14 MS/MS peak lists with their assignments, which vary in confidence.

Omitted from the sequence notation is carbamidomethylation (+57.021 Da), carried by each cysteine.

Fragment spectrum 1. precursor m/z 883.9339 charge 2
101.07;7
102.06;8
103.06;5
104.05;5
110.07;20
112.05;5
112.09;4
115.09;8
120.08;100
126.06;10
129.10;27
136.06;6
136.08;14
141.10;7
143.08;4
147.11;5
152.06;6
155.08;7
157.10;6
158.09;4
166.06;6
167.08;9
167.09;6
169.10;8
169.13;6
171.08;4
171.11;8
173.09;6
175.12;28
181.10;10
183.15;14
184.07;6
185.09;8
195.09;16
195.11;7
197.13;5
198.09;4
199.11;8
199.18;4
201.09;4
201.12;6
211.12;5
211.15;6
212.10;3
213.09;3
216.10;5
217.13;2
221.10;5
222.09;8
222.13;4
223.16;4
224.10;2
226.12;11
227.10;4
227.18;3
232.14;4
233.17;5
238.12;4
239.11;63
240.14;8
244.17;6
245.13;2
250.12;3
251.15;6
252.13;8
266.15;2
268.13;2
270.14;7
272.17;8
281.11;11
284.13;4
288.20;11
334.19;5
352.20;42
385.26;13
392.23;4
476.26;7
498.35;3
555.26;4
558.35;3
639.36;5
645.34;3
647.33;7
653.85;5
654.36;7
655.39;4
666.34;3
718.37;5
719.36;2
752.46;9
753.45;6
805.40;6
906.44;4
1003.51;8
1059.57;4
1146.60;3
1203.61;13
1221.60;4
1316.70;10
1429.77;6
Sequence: THLLGSNS[Phospho]QYSLPLR as its M+1 isotope, uncertain / THLLGSNSQYS[Phospho]LPLR as its M+1 isotope, uncertain / THLLGS[Phospho]NSQYSLPLR as its M+1 isotope, outside chance
The doubt is over which residue is modified.
Ion assignments (first sequence): Imm-Q at 101.07; Imm-H at 110.07; Imm-R-NH3 at 112.09; Imm-Y at 136.08; y1-NH3 at 158.09; y1 at 175.12; a2 at 211.12; b2-H2O at 221.10; b2 at 239.11; y2 at 288.20; b3-H2O at 334.19; b3 at 352.20; y3 at 385.26; y4 at 498.35; y9-H3PO4 at 1059.57; y10-H3PO4 at 1146.60; y11-H3PO4 at 1203.61; y12-H3PO4 at 1316.70

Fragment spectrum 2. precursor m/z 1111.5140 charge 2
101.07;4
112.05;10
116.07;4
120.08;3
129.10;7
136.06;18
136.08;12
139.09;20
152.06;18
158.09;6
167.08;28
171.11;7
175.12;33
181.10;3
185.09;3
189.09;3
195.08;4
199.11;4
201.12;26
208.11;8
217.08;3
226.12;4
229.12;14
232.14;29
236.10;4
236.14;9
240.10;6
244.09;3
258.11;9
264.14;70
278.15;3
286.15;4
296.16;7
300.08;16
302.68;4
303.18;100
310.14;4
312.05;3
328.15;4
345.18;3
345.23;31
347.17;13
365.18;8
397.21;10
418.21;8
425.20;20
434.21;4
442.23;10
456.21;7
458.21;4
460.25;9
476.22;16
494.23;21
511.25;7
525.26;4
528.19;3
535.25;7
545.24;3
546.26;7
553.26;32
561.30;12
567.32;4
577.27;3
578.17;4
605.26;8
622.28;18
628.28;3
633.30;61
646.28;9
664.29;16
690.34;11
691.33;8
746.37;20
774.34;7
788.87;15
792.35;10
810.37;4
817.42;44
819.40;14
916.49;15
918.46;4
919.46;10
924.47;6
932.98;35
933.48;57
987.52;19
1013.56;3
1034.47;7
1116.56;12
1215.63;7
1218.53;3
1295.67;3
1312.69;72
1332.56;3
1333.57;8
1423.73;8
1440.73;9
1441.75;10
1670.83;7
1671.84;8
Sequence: TSS[Phospho]PPTEQPVEAVAISQDQR as its M+2 isotope, probable / T[Phospho]SSPPTEQPVEAVAISQDQR as its M+2 isotope, outside chance
The doubt is over which residue is modified.
Ion assignments (first sequence): Imm-Q at 101.07; y1-NH3 at 158.09; y1 at 175.12; b2 at 189.09; b3-H3PO4 at 258.11; int. PPT-H2O at 278.15; y2-NH3 at 286.15; int. PPT at 296.16; y2 at 303.18; int. PTE-H2O at 310.14; int. PTE at 328.15; int. PVEA at 397.21; y3 at 418.21; int. PPTE at 425.20; int. PTEQ at 456.21; y4 at 546.26; b6-H3PO4 at 553.26; int. PVEAVA at 567.32; y5 at 633.30; y6 at 746.37; b8-H3PO4 at 810.37; y7 at 817.42; y8 at 916.49; y17-NH3^2 at 924.47; y17^2 at 932.98; y17^2 iso1 at 933.48; y9 at 987.52; y10 at 1116.56; y11 at 1215.63; y12-NH3 at 1295.67; y12 at 1312.69; y13-NH3 at 1423.73; y13 at 1440.73; y15 at 1670.83; y15 iso1 at 1671.84

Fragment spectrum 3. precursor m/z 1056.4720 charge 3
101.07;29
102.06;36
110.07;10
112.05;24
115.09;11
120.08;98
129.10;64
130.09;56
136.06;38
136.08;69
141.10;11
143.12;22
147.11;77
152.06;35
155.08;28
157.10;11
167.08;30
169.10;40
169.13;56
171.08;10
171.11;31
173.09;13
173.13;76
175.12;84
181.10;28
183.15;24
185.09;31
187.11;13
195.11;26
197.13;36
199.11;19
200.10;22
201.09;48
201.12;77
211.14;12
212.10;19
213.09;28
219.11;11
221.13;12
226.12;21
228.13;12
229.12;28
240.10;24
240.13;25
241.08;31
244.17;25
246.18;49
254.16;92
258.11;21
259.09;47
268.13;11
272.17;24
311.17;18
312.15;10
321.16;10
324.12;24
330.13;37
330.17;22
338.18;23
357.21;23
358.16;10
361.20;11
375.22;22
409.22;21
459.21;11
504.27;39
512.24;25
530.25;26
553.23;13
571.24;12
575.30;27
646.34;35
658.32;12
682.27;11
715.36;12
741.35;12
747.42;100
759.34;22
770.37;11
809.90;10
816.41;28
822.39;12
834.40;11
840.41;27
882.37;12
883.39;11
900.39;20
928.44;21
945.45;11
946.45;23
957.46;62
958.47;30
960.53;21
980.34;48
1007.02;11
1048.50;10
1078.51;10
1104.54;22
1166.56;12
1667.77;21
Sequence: TVEEAQTVETSAAEETFAVEETS[Phospho]AAEEVK as its M+2 isotope, favoured / TVEEAQTVETSAAEETFAVEET[Phospho]SAAEEVK as its M+2 isotope, outside chance
The doubt is over which residue is modified.
Ion assignments (first sequence): Imm-Q at 101.07; Imm-E at 102.06; Imm-F at 120.08; y1-H2O at 129.10; y1-NH3 at 130.09; y1 at 147.11; a2 at 173.13; b2 at 201.12; y2 at 246.18; b3-H2O at 312.15; int. EEA at 330.13; b3 at 330.17; y3-H2O at 357.21; int. VEE at 358.16; y3 at 375.22; b4 at 459.21; y4 at 504.27; b5-H2O at 512.24; b5 at 530.25; y5 at 575.30; y6 at 646.34; b6 at 658.32; y7-H3PO4 at 715.36; b7-H2O at 741.35; b7 at 759.34; y8-H3PO4 at 816.41; b8-H2O at 840.41; y9-H3PO4 at 945.45; y9-H3PO4 iso1 at 946.45

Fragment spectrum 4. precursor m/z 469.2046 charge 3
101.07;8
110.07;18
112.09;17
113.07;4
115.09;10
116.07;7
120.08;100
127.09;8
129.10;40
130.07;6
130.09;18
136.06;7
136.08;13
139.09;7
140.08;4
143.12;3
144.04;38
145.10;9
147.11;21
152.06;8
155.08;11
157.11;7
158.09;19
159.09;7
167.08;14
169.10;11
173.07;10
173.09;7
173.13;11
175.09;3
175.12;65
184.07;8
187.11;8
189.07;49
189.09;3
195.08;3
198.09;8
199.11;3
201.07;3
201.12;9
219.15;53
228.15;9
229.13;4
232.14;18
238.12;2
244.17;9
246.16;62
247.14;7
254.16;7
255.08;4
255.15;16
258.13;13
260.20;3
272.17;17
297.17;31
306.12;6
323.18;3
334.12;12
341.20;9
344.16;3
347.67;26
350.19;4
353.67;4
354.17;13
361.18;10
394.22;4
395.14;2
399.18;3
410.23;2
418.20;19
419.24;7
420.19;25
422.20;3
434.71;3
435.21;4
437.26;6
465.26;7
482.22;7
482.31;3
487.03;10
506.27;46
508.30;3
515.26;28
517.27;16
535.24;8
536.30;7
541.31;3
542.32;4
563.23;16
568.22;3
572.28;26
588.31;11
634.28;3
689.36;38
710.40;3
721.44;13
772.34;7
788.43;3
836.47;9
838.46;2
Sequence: none found

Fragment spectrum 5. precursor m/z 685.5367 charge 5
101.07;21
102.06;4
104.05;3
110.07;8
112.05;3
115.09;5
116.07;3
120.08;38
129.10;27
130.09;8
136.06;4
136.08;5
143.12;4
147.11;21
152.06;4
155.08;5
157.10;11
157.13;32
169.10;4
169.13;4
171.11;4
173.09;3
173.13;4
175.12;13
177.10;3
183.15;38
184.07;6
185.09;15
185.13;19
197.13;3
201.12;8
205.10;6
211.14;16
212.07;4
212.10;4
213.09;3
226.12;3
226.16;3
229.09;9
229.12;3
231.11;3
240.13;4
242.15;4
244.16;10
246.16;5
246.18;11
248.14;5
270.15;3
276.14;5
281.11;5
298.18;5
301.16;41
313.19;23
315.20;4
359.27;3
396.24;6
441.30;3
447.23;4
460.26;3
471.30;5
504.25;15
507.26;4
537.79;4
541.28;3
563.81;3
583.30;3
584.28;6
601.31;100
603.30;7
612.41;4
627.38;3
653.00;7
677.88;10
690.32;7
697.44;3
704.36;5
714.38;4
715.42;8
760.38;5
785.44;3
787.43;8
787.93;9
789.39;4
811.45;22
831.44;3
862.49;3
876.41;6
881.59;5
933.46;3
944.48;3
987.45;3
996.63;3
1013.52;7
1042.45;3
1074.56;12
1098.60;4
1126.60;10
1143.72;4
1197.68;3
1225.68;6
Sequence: AIQFGFDES[Phospho]PAITHSTPHAAGSVPIPIPGSNAR as its M+1 isotope, outside chance / AIQFGFDESPAITHSTPHAAGS[Phospho]VPIPIPGSNAR as its M+1 isotope, outside chance / AIQFGFDESPAITHST[Phospho]PHAAGSVPIPIPGSNAR as its M+1 isotope, outside chance / AIQFGFDESPAITHS[Phospho]TPHAAGSVPIPIPGSNAR as its M+1 isotope, outside chance
The doubt is over which residue is modified.
Ion assignments (first sequence): Imm-Q at 101.07; Imm-E at 102.06; Imm-H at 110.07; Imm-F at 120.08; a2 at 157.13; y1 at 175.12; b2 at 185.13; y2 at 246.16; y6^2 at 301.16; b3 at 313.19; y4 at 447.23; b4 at 460.26; y5 at 504.25; y6-H2O at 583.30; y6-NH3 at 584.28; y6 at 601.31; y7 at 714.38; y8 at 811.45

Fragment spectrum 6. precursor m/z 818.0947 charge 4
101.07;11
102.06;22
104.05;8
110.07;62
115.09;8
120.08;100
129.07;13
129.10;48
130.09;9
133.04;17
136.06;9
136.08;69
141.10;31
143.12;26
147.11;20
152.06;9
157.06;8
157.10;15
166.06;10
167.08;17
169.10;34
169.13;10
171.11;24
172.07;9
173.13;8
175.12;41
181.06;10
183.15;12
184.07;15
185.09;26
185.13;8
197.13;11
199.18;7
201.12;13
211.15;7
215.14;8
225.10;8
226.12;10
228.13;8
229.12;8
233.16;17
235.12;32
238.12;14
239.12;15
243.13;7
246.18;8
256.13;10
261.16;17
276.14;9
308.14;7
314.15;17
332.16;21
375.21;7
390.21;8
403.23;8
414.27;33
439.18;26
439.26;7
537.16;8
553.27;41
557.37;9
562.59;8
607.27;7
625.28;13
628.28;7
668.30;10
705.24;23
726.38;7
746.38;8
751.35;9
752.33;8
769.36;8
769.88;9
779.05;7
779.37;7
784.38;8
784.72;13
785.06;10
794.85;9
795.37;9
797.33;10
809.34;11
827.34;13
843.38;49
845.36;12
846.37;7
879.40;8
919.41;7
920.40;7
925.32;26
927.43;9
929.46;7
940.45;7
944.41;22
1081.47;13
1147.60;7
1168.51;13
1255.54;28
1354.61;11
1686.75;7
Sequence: HTS[Phospho]MPAYGLECSPAPSFVSSHFEDYSQR as its M+2 isotope, favoured / HTSMPAYGLECS[Phospho]PAPSFVSSHFEDYSQR as its M+2 isotope, outside chance
The doubt is over which residue is modified.
Ion assignments (first sequence): Imm-Q at 101.07; Imm-E at 102.06; Imm-M at 104.05; Imm-H at 110.07; Imm-F at 120.08; Imm-C(cam) at 133.04; Imm-Y at 136.08; int. PA-CO at 141.10; int. GL-CO at 143.12; int. SP-CO at 157.10; int. SP-H2O at 167.08; int. PA at 169.10; int. GL at 171.11; y1 at 175.12; int. SP at 185.09; int. LE-CO at 215.14; int. SH at 225.10; int. SPA-H2O at 238.12; b2 at 239.12; int. LE at 243.13; int. SPA at 256.13; b3-H3PO4 at 308.14; int. PAY at 332.16; y3 at 390.21; b4-H3PO4 at 439.18; b4 at 537.16; y4 at 553.27; y14^3 at 562.59; b6-H3PO4 at 607.27; y10^2 at 628.28; y5 at 668.30; b6 at 705.24; y12^2 at 751.35; y13^2 at 794.85; y6 at 797.33; b8-H3PO4 at 827.34; y14^2 at 843.38; b8 at 925.32; y16^2 at 927.43; b9-H3PO4 at 940.45; y7 at 944.41; y8 at 1081.47; y9 at 1168.51; y10 at 1255.54; y11 at 1354.61

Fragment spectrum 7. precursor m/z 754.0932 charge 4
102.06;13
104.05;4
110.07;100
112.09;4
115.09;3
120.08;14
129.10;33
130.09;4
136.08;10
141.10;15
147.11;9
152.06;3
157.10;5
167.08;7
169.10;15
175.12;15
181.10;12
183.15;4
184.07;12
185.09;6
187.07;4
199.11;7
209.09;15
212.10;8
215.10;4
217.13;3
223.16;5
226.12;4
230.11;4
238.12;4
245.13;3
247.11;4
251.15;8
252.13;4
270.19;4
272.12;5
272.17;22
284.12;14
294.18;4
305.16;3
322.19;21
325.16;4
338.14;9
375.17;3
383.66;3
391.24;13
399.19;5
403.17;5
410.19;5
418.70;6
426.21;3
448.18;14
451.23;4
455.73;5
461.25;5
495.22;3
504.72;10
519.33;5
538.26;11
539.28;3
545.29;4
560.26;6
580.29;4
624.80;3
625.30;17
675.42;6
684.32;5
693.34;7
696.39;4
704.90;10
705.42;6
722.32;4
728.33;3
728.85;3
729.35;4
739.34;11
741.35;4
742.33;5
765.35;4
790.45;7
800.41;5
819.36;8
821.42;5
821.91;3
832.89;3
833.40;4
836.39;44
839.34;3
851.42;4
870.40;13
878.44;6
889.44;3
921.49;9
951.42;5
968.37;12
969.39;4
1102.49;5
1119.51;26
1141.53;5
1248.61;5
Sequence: EPAPS[Phospho]YRQSFDTLAHIPADPNSSEFR as its M+1 isotope, outside chance / EPAPSYRQS[Phospho]FDTLAHIPADPNSSEFR as its M+1 isotope, outside chance / EPAPSYRQSFDT[Phospho]LAHIPADPNSSEFR as its M+1 isotope, outside chance / EPAPSY[Phospho]RQSFDTLAHIPADPNSSEFR as its M+1 isotope, outside chance
The doubt is over which residue is modified.
Ion assignments (first sequence): a1 at 102.06; Imm-H at 110.07; Imm-R-NH3 at 112.09; Imm-F at 120.08; Imm-Y at 136.08; int. PA-CO at 141.10; int. PA at 169.10; y1 at 175.12; int. AD at 187.07; a2 at 199.11; b2-H2O at 209.09; int. PN at 212.10; int. HI-CO at 223.16; y3^2 at 226.12; int. HI at 251.15; int. PAD at 284.12; y2-NH3 at 305.16; y2 at 322.19; y7-NH3^2 at 410.19; y7^2 at 418.70; y3 at 451.23; int. PADPN at 495.22; y4 at 538.26; y10^2 at 560.26; y5 at 625.30; y6-NH3 at 722.32; parent-H3PO4^4 at 729.35; y6 at 739.34; y7-NH3 at 819.36; y7 at 836.39; y8 at 951.42; y10 at 1119.51

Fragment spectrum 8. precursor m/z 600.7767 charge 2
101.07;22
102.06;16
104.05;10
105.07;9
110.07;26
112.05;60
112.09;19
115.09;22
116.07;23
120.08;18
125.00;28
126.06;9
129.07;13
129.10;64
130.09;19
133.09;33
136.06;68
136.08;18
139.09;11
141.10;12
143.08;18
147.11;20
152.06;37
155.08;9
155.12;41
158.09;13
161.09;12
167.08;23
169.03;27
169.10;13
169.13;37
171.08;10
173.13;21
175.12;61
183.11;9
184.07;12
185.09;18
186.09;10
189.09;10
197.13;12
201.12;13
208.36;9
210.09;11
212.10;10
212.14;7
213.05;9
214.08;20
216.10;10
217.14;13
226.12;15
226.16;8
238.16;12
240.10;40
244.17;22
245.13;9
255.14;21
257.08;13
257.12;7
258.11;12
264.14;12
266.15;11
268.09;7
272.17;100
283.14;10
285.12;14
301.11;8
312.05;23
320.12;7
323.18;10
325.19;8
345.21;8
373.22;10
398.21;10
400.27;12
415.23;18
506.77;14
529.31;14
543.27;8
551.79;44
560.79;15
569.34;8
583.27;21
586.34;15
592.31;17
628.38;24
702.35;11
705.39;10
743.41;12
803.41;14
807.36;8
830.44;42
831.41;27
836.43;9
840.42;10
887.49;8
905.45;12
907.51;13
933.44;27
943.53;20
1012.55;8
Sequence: VPS[Phospho]SYNVTPR as its M+1 isotope, favoured
Ion assignments: Imm-R-NH3 at 112.09; Imm-Y at 136.08; y1-NH3 at 158.09; a2 at 169.13; y1 at 175.12; b2 at 197.13; y2-NH3 at 255.14; b3-H3PO4 at 266.15; y2 at 272.17; y3 at 373.22; y5 at 586.34; y7 at 836.43; y8-H3PO4 at 905.45

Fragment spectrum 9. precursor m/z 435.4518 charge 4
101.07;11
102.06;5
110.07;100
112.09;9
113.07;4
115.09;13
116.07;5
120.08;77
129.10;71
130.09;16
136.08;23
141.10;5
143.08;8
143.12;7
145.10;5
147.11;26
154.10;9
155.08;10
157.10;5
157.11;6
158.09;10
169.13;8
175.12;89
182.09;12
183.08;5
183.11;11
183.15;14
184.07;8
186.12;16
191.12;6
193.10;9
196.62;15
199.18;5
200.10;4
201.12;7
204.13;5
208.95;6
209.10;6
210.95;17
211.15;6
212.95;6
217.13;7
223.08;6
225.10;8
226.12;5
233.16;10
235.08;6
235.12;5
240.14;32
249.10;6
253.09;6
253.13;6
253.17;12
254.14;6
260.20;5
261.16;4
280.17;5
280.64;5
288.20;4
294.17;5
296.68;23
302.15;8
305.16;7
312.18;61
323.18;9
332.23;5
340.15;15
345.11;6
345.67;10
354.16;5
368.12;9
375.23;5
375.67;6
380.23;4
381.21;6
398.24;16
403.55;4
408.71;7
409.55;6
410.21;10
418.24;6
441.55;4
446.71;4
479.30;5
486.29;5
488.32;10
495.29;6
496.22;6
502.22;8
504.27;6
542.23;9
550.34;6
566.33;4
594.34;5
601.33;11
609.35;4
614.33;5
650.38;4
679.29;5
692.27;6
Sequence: SPRS[Phospho]PIQAAAHDDHR as its M+1 isotope, uncertain / S[Phospho]PRSPIQAAAHDDHR as its M+1 isotope, uncertain
The doubt is over which residue is modified.
Ion assignments (first sequence): Imm-Q at 101.07; Imm-H at 110.07; Imm-R-NH3 at 112.09; a2 at 157.10; y1-H2O at 157.11; y1-NH3 at 158.09; y1 at 175.12; b5-H3PO4^2 at 254.14; y2-H2O at 294.17; y2 at 312.18; b3-H2O at 323.18; y5^2 at 340.15; int. HDD at 368.12; y6^2 at 375.67; y8^2 at 446.71; y9-NH3^2 at 502.22; y4 at 542.23; y5 at 679.29

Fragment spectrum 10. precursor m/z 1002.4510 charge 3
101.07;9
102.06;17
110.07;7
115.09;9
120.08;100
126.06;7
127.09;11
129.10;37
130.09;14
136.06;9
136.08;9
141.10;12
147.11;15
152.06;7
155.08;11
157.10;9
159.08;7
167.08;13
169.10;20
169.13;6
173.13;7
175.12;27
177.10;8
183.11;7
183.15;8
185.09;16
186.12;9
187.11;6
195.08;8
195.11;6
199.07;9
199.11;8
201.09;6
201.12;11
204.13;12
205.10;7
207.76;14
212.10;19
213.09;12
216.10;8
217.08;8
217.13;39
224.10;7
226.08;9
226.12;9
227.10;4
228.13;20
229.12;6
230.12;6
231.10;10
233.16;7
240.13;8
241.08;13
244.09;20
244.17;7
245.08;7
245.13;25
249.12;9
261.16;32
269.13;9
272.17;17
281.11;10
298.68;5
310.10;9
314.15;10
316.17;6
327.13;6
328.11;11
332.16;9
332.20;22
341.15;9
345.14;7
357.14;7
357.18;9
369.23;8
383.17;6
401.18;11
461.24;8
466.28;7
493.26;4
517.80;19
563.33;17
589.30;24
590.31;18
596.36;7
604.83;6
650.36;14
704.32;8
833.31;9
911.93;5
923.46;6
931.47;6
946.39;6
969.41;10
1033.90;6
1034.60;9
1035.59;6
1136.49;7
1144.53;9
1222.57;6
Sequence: ISPFSS[Phospho]PPSSN[Deamidated]GTPDEDSSPPMLPARPR as its M+1 isotope, favoured
Ion assignments: Imm-E at 102.06; Imm-F at 120.08; a2 at 173.13; y1 at 175.12; b2-H2O at 183.11; b2 at 201.12; y2 at 272.17; y5^2 at 298.68; y9^2 at 517.80; y5 at 596.36; y11^2 at 604.83; y17^2 at 911.93; y9 at 1034.60; y22-H2O^2 at 1144.53

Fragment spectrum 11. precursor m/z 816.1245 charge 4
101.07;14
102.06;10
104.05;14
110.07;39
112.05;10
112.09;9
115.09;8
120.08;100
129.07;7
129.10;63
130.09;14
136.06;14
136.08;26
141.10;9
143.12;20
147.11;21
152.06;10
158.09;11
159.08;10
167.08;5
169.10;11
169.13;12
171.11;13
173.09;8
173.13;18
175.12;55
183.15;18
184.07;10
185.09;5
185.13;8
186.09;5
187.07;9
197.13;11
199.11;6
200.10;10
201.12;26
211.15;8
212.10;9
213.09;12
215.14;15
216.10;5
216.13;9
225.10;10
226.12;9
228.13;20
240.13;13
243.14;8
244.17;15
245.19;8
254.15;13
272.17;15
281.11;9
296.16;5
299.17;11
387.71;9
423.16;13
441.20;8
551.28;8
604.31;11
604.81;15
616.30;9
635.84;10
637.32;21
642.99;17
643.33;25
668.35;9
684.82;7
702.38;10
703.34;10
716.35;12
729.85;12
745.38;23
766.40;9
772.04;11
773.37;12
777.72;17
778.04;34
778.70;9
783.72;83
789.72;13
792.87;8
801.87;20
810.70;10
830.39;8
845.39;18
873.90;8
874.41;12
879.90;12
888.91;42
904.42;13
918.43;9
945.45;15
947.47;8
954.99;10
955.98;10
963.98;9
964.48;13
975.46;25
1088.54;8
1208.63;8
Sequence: VPLMYNADALNALSSGSGGS[Phospho]SSRPQTGYSHR as its M+1 isotope, outside chance / VPLMYNADALNALSSGSGGSS[Phospho]SRPQTGYSHR as its M+1 isotope, outside chance / VPLMYNADALNALSSGSGGSSS[Phospho]RPQTGYSHR as its M+1 isotope, outside chance
The doubt is over which residue is modified.
Ion assignments (first sequence): Imm-Q at 101.07; Imm-M at 104.05; Imm-H at 110.07; Imm-R-NH3 at 112.09; Imm-Y at 136.08; y1-NH3 at 158.09; a2 at 169.13; y1 at 175.12; b2 at 197.13; int. ALN at 299.17; y9^2 at 551.28; b5 at 604.31; y14-H3PO4^2 at 729.85; y15-H3PO4^2 at 773.37; y16-H3PO4^2 at 801.87; y7-H2O at 830.39; y17-H3PO4^2 at 845.39; y18-H3PO4^2 at 888.91; b8 at 904.42; y8 at 945.45; b9 at 975.46; b10 at 1088.54

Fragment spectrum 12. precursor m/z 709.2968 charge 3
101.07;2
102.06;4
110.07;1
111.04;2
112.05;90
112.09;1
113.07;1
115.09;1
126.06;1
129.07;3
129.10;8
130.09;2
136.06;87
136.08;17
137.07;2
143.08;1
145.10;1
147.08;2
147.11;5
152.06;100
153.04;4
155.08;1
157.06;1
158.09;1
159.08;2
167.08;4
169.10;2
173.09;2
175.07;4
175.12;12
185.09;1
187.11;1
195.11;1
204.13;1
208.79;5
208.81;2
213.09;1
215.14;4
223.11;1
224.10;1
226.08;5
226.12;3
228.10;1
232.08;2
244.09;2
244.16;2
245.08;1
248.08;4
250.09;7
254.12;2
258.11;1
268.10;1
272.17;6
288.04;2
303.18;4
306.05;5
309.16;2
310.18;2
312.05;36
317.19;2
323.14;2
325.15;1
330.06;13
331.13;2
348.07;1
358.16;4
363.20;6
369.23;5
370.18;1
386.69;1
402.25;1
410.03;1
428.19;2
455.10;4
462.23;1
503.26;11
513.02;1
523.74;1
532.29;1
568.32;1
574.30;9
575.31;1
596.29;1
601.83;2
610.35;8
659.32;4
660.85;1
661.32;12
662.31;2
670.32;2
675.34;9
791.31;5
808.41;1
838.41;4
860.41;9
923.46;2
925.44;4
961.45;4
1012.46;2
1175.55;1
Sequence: SSSSPSSPSSAS[Phospho]ASYTAGEAAR as its M+1 isotope, outside chance / SSSS[Phospho]PSSPSSASASYTAGEAAR as its M+1 isotope, outside chance / SSSSPSS[Phospho]PSSASASYTAGEAAR as its M+1 isotope, outside chance / SSSSPS[Phospho]SPSSASASYTAGEAAR as its M+1 isotope, outside chance
The doubt is over which residue is modified.
Ion assignments (first sequence): Imm-E at 102.06; Imm-R-NH3 at 112.09; Imm-Y at 136.08; a2 at 147.08; b2-H2O at 157.06; y1-NH3 at 158.09; b2 at 175.07; y1 at 175.12; b3-H2O at 244.09; y3 at 317.19; b4-H2O at 331.13; y5 at 503.26; y6 at 574.30; y7 at 675.34; y8 at 838.41; y9 at 925.44

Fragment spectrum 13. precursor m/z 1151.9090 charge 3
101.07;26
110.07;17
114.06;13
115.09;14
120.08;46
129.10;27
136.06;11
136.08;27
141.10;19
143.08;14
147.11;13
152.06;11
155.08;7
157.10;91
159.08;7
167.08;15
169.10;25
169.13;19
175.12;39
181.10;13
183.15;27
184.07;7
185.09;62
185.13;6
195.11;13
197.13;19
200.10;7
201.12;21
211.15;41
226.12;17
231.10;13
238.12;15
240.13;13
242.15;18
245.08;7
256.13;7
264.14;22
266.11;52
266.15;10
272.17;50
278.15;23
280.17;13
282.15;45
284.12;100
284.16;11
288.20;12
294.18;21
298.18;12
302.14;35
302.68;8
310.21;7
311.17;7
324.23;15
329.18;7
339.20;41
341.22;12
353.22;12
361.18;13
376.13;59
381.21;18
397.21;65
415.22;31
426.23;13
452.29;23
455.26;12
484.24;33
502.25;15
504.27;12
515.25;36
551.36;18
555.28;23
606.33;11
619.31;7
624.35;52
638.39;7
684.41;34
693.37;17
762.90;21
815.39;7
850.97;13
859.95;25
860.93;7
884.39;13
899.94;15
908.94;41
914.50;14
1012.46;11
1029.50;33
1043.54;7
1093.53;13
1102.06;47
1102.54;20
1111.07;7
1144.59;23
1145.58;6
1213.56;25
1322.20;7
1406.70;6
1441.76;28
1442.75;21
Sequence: ISDEEVAASPIQ[Deamidated]IVIAPPT[Phospho]PTVTETEPLLGER, uncertain / ISDEEVAASPIQIVIAPPT[Phospho]PTVTETEPLLGER as its M+1 isotope, outside chance
A deamidated peptide is hard to tell from a heavier isotope of the unmodified one.
Ion assignments (first sequence): y1 at 175.12; y3^2 at 181.10; b2 at 201.12; y5^2 at 294.18; y3 at 361.18; y6 at 684.41; y14-H3PO4^2 at 762.90; b8 at 815.39; y16-H3PO4^2 at 859.95; b9-H2O at 884.39; y16-H2O^2 at 899.94; y16^2 at 908.94; y8 at 914.50; y9 at 1043.54; y10 at 1144.59; y13 at 1441.76

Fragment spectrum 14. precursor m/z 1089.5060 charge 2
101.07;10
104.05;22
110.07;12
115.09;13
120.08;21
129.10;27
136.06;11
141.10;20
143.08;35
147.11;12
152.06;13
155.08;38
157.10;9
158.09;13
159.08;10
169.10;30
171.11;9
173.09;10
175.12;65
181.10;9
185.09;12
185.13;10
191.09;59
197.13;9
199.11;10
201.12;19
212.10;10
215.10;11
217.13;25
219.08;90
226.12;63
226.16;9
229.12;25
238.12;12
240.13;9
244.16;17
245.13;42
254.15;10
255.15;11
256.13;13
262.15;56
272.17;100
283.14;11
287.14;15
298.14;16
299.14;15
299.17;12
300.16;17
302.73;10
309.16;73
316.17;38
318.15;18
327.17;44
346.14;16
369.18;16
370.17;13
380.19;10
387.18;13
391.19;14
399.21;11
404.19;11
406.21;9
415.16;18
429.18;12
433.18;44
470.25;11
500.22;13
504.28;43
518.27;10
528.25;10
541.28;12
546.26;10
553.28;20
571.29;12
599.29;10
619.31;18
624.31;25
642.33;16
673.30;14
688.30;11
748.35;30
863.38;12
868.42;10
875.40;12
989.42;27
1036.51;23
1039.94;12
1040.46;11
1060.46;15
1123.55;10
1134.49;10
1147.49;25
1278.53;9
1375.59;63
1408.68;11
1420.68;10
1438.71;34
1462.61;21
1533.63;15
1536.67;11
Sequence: PGATPFAPAFSPAGPSQASS[Phospho]PR, favoured / PGATPFAPAFSPAGPSQAS[Phospho]SPR, outside chance
The doubt is over which residue is modified.
Ion assignments (first sequence): Imm-Q at 101.07; Imm-F at 120.08; b2 at 155.08; y1-NH3 at 158.09; y1 at 175.12; b3 at 226.12; int. SPA-H2O at 238.12; int. APA at 240.13; y2-NH3 at 255.15; int. SPA at 256.13; y2 at 272.17; a4 at 299.17; b4-H2O at 309.16; int. PFA at 316.17; b4 at 327.17; int. GPSQ at 370.17; b5-H2O at 406.21; b6-H2O at 553.28; b6 at 571.29; b7-H2O at 624.31; b7 at 642.33; y9-H3PO4 at 868.42; y11-H3PO4 at 1036.51; y11 at 1134.49; y15-H3PO4 at 1438.71; y15 at 1536.67

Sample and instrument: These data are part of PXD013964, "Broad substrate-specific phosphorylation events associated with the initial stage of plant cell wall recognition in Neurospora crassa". The sample under study is from Neurospora crassa. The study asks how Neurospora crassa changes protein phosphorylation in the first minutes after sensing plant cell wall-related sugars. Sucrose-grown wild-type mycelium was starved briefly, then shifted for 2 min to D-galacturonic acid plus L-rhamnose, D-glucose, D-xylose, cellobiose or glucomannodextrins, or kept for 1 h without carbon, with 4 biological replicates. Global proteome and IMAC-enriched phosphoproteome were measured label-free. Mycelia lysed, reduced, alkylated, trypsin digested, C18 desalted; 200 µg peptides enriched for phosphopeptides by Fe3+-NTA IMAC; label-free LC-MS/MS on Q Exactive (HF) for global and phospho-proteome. Peptides were generated by digestion with trypsin.